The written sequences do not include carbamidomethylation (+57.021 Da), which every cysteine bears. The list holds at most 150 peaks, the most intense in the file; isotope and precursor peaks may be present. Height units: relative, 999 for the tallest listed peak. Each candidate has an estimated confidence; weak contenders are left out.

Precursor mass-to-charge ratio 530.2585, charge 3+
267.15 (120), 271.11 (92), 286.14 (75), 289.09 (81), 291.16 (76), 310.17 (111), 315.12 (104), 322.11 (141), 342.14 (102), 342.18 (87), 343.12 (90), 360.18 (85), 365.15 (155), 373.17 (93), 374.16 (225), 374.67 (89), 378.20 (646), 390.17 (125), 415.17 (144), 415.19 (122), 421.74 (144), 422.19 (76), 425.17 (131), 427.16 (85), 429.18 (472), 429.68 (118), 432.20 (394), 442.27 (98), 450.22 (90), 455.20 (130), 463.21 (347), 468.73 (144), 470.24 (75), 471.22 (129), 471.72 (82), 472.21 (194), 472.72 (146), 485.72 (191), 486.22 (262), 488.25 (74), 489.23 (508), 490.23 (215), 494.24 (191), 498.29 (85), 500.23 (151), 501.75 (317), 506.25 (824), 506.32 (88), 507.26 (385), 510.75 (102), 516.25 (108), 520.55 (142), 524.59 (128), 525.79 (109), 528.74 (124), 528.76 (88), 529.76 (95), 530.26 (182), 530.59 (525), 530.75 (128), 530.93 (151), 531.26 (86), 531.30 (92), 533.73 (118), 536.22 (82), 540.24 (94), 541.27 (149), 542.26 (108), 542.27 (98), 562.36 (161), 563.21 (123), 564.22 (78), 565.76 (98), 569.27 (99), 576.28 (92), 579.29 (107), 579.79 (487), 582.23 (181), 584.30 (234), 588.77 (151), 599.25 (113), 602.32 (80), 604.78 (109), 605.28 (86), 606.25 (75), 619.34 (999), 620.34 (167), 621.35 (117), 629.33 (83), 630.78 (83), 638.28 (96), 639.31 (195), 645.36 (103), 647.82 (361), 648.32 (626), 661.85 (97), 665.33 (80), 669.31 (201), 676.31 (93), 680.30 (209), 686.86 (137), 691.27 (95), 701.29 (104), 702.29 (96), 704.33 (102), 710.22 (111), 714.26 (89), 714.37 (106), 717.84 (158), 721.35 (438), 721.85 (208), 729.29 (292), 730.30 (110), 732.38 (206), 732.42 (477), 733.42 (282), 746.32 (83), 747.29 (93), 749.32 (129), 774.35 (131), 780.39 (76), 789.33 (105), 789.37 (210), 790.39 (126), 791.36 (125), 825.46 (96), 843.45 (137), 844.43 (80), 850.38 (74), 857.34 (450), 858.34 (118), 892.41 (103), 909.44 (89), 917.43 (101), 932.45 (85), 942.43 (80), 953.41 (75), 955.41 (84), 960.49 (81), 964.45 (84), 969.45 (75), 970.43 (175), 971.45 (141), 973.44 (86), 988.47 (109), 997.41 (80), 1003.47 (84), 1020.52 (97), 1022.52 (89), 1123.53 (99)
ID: FFHHCQLIQSGSK, high, 99%
Mods: only the fixed ones | Monoisotopic mass: 1587.7616 Da | Precursor mass error: -5.0 ppm | Share of listed intensity explained: 46% | Backbone bonds with an ion: 10 of 12 | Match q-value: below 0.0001 | Protein: Dedicator of cytokinesis protein 11 (DOCK11, Q5JSL3) | Protein positions: 831-843 | Organism: Homo sapiens | Observed mass: 1587.754 Da | Order taken from the database: G11-K13
Interpreted peaks: 619.34 y6, 506.25 y5, 378.20 y4, 489.23 y5-NH3, 732.42 y7, 429.18 b6^2, 857.34 b6, 721.35 y12^2, 432.20 b3, 507.26 y5 M+1, 647.82 y11^2, 501.75 y9-H2O^2, 729.29 b5, 733.42 y7 M+1, 490.23 y5-NH3 M+1, 721.85 y12^2 M+1, 669.31 b11-H2O^2, 639.31 y11-NH3^2, 485.72 b7^2, 530.26 p^3, 970.43 b7, 620.34 y6 M+1, 365.15 b5^2, 541.27 a4, 421.74 y8-H2O^2, 843.45 y8-NH3, 524.59 p-NH3^3, 563.21 internal-HHCQ, 267.15 a2, 429.68 b6^2 M+1, 858.34 b6 M+1, 730.30 b5 M+1, 542.26 b8^2, 579.29 y10^2, 701.29 a5, 510.75 y9^2, 569.27 b4, 542.27 a4 M+1, 1020.52 y9, 360.18 y4-H2O, 1003.47 y9-NH3, 602.32 y6-NH3, 942.43 a7, 564.22 internal-HHCQ M+1, 291.16 y3, 422.19 internal-FHH, 953.41 b7-NH3, 488.25 y5-H2O

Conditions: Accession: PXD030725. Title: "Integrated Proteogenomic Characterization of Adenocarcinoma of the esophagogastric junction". Source species: Homo sapiens. The sample: material: esophagogastric junction tissue. Digest: trypsin. Instrument: autoflex.